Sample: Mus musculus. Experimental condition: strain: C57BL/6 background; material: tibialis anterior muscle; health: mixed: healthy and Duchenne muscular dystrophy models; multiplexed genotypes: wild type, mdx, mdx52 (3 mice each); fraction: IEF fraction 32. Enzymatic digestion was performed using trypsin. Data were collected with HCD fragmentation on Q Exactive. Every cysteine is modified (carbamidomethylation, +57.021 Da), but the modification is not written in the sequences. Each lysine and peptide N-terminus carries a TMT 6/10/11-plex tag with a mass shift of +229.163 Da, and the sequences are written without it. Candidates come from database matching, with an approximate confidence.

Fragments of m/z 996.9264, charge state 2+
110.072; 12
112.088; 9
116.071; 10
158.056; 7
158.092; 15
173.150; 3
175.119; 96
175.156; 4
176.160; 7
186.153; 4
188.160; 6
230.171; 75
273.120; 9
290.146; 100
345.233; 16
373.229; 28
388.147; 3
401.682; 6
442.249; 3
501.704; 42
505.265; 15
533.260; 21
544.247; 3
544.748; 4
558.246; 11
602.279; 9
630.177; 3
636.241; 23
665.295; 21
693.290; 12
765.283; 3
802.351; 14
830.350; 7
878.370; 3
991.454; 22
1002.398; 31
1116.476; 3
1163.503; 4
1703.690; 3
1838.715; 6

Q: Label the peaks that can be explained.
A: 110.07: Imm-H | 112.09: Imm-R-NH3 | 158.09: y1-NH3 | 175.12: y1 | 230.17: cleaved tag | 273.12: y2-NH3 | 290.15: y2 | 345.23: a1 | 373.23: b1 | 388.15: y3-NH3 | 505.27: a2 | 533.26: b2 | 558.25: b7²⁺ | 636.24: y5 | 665.30: a3 | 693.29: b3 | 765.28: y6 | 802.35: a4 | 830.35: b4 | 878.37: y7 | 991.45: y8 | 1002.40: b6 | 1163.50: y10 | 1703.69: b12

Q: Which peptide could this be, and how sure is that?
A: E[+14.0157]CCHGDLLECADDR - 90%

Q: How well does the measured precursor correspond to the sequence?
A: We calculate m/z 996.9242, so the error is +2.2 ppm.

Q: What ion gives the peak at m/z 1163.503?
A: Ion: y10. m/z: 1163.503. Corresponds to the last 10 residues (GDLLECADDR), charge 1+.

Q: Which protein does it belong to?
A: Albumin (Alb, P07724), residues 268 to 281 (not unique: other genes encoding it, 2).

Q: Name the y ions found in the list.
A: y1, y2, y5, y6, y7, y8 and y10.